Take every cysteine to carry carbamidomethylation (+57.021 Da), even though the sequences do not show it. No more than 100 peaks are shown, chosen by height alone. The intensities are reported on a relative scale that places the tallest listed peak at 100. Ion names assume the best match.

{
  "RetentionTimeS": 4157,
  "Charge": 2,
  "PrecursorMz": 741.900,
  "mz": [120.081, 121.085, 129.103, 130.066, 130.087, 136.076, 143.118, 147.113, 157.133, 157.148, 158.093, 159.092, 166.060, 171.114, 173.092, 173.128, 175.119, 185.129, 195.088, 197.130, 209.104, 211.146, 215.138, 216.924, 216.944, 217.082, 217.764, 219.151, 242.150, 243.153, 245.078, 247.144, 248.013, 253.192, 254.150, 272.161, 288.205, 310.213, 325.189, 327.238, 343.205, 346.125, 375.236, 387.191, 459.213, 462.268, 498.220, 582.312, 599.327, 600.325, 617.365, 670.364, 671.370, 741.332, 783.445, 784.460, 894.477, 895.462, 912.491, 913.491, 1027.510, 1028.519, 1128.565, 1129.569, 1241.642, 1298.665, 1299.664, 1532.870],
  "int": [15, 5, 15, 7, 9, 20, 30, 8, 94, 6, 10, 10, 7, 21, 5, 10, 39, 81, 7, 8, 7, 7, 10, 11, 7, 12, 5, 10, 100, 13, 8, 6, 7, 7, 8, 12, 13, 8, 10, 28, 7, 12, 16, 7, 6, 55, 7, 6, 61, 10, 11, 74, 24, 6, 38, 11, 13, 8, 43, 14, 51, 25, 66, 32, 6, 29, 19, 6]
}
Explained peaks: y1 (175.119) | y2 (288.205) | y3 (375.236) | y4 (462.268) | y5 (599.327) | y6 (670.364) | y7 (783.445) | y8 (912.491) | y9 (1027.510) | y10 (1128.565) | y11 (1241.642) | y12 (1298.665) | b2 (185.129) | b3 (242.150) | y1-NH3 (158.093) | y8-H2O (894.477) | y8-NH3 (895.462) | a2 (157.133) | LG-CO internal (143.118) | LG internal (171.114) | LT-H2O internal (197.130) | AH internal (209.104) | LT internal (215.138) | TD internal (217.082) | DE internal (245.078) | GLT-H2O internal (254.150) | GLT internal (272.161) | TDE internal (346.125) | b3 isotope (243.153) | y5 isotope (600.325) | y6 isotope (671.370) | y8 isotope (913.491) | y9 isotope (1028.519) | y10 isotope (1129.569) | y12 isotope (1299.664)
Candidate: ALGLTDELAHSSIR (99%)
PTMs: none
Explained intensity: 78%
Backbone bonds with an ion: 12 of 13
Taxon: Proteus mirabilis
Order not fixed by the main ion series: A1-L2

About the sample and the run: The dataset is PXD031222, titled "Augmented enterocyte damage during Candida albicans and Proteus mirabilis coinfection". The study's record names Candida albicans and Proteus mirabilis HI4320. Cleaved with trypsin. Data were collected on Q Exactive HF.